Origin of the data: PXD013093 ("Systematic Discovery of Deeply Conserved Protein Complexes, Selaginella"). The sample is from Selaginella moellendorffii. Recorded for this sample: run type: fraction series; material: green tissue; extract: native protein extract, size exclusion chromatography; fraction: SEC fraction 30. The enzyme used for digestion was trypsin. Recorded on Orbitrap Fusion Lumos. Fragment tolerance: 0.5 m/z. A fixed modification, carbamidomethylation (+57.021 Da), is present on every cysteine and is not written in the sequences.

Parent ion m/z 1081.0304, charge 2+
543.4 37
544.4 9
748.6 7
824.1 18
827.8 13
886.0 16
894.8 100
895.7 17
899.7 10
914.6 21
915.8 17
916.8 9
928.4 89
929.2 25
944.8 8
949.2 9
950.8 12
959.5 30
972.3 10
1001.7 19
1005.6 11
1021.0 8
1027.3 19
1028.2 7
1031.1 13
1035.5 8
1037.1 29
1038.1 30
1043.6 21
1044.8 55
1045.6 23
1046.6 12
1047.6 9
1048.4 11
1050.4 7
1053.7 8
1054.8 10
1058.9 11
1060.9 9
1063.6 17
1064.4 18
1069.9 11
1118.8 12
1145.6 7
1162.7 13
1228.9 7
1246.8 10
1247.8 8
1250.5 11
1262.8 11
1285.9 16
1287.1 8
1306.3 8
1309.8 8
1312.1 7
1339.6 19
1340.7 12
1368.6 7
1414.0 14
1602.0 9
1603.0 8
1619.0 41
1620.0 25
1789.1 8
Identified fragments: y(5) = 543.4, y(8) +GNI = 827.8, y(9) +S = 914.6, y(10) +E = 1043.6, y(12) +EL = 1285.9, y(13) +Q = 1414.0, y(16)++ +PNY = 894.8, b(6) = 748.6, b(8) +QE = 1005.6, b(9) +L = 1118.8, b(14) = 1619.0, y(5) iso1 = 544.4, b(14) iso1 = 1620.0
ID: MIEPNYQELESGNIPVAEK
Estimated confidence: 90%
Mods: none
Elemental formula: C94H149N23O33S
Calculated monoisotopic mass: 2160.0409 Da
Matched intensity: 30%
Bonds covered: 8 of 18
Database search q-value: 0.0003
Neutral mass: 2160.046 Da
Order taken from the database: M1-E3, P4-Y6, G12-I14, P15-K19